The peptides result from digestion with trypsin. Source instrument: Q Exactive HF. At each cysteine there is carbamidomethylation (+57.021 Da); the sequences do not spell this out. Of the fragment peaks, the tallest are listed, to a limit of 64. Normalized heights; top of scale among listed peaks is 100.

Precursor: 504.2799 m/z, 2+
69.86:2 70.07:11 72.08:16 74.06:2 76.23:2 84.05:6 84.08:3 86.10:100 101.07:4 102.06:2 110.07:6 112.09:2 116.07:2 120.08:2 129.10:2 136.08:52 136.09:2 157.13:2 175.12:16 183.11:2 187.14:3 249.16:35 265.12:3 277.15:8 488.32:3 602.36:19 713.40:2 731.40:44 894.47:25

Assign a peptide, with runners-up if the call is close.
IYENSLLR [0.99]

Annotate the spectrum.
84.05 (imm E-H2O), 86.10 (imm L/I), 102.06 (imm E), 112.09 (imm R-NH3), 136.08 (imm Y), 175.12 (y1), 249.16 (a2), 277.15 (b2), 488.32 (y4), 602.36 (y5), 713.40 (y6-H2O), 731.40 (y6), 894.47 (y7)